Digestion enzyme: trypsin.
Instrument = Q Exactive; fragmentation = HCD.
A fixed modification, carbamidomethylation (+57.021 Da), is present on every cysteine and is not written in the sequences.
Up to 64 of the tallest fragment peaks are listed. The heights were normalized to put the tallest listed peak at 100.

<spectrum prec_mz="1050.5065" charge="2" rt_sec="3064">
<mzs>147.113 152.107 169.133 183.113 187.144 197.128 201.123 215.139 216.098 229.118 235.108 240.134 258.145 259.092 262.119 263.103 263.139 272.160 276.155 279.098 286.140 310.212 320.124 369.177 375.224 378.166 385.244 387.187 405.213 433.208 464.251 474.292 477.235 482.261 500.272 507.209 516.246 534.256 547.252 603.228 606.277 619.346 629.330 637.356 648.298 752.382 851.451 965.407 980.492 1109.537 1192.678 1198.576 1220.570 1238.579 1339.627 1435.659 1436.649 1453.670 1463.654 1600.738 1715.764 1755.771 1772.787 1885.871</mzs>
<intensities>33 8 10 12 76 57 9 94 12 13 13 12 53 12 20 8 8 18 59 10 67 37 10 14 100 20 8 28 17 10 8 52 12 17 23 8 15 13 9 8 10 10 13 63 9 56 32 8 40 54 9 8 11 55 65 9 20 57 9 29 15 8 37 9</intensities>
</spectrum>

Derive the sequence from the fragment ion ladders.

Precursor at m/z 1050.5065 and 2+, hence neutral mass 2098.998 Da.

y ladder from the C-terminus, baseline water + proton = 19.018:
y1 147.113: +128.095 = K
y2 276.155: +129.042 = E
y3 375.224: +99.069 = V
y4 474.292: +99.068 = V
y5 637.356: +163.064 = Y
y6 752.382: +115.026 = D
y7 851.451: +99.069 = V
y8 980.492: +129.041 = E
y9 1109.537: +129.045 = E
y10 1238.579: +129.042 = E
y11 1339.627: +101.048 = T
y12 1453.670: +114.043 = N
y13 1600.738: +147.068 = F
From the last y ion up to MH+: 499.27 = a stretch that the mass alone does not identify

Here is the b series, read from the N-terminus and starting from a proton (1.007):
b2 201.123: +200.116 = a gap that fits L/I + S, or T + V (order open)
b? 500.272: +299.149 = a gap that fits L/I + W (order open)
b? 1463.654: +963.382 = a stretch that the mass alone does not identify

The steps fix [200.116][299.149]FNTEEEVDYVVEK, where a mass stands for residues that they leave open.

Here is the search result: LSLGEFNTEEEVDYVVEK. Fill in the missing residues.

The gap of 200.116 is LS, calculated 200.116.
The gap of 299.149 is LGE, calculated 299.148.
The whole peptide comes to 2098.995 Da, against 2098.998 measured.

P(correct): 0.99
Annotated peaks: 147.113: y1, 183.113: b2-18, 201.123: b2, 216.098: internal NT, 229.118: internal EV, 258.145: y2-18, 259.092: internal EE, 262.119: internal FN, 263.139: internal YV, 276.155: y2, 279.098: internal DY, 375.224: y3, 378.166: internal VDY, 387.187: internal SLGE, 474.292: y4, 477.235: internal VDYV, 482.261: b5-18, 500.272: b5, 507.209: internal EVDY, 619.346: y5-18, 629.330: b6-18, 637.356: y5, 752.382: y6, 851.451: y7, 980.492: y8, 1109.537: y9, 1220.570: y10-18, 1238.579: y10, 1339.627: y11, 1435.659: y12-18, 1436.649: y12-17, 1453.670: y12, 1463.654: b13, 1600.738: y13